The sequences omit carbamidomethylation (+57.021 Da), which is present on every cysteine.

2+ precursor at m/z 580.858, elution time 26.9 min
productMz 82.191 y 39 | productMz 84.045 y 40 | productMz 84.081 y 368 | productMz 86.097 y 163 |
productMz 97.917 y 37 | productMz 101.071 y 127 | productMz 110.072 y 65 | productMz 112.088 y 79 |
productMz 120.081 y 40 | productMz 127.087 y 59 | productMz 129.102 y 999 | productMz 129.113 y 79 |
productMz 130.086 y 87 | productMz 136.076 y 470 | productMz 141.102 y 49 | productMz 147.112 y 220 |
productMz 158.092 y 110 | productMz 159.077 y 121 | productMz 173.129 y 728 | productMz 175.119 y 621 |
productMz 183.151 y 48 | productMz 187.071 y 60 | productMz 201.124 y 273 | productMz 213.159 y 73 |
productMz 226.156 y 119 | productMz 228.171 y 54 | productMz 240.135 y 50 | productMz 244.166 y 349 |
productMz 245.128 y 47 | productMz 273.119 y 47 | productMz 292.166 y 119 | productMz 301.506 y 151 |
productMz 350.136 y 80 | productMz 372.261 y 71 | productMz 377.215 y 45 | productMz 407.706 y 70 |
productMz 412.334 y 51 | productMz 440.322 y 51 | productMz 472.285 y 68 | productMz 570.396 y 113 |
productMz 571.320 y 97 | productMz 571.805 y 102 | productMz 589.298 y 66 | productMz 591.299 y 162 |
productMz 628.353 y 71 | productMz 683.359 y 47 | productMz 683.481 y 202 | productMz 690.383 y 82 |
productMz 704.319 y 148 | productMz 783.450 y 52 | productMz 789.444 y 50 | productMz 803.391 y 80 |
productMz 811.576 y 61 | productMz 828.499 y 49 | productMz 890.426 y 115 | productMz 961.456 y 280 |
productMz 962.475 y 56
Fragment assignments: 84.08 = Imm-K-NH3, 86.10 = Imm-L/I, 129.10 = y1-H2O, 130.09 = y1-NH3, 136.08 = Imm-Y, 147.11 = y1, 159.08 = a2, 187.07 = b2, 226.16 = y2-H2O, 244.17 = y2, 350.14 = b3, 372.26 = y3, 440.32 = KLVV internal, 570.40 = y5, 683.48 = y6, 690.38 = b6, 789.44 = b7, 811.58 = y7
Peptide call: DAYKLVVKPK, probability 0.99
Mods: none; Cleavages seen: 8 of 9; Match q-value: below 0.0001; Protein: DUF2092 domain-containing protein (OGH68_21315, A0ABY6I9S5); Protein's organism: Streptomyces peucetius; Precursor neutral mass: 1159.701 Da

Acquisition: The biological source of the sample is Streptomyces peucetius subsp. caesius. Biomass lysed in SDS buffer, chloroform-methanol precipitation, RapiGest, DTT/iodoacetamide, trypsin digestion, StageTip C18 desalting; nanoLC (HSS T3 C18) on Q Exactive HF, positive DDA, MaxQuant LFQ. Proteins were subjected to digestion with trypsin. Recorded with HCD fragmentation (instrument: Q Exactive HF).